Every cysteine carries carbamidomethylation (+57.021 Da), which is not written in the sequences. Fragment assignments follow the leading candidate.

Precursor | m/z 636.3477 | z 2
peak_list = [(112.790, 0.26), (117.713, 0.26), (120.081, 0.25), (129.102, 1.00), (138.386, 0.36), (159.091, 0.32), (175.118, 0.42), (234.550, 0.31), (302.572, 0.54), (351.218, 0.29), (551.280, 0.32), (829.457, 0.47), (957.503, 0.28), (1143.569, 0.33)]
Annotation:
y1 175.118
y8 829.457
y9 957.503
y10 1143.569
Imm-W 159.091
Candidate: KWQGQVEGLAR, probable, 90%
Formula: C56H90N18O16 | Monoisotopic mass: 1270.6782 Da | Precursor mass error: +2.1 ppm | Intensity explained: 34% | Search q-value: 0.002 | Residues the ladder does not order: G4-A10

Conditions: Origin (species): Aspergillus brasiliensis CBS 101740. Sample conditions: strain: CBS 101740; material: conidia; treatment: untreated control; dose: 0 J/cm2. The peptides come from proteins digested with trypsin. Instrument: Q Exactive HF.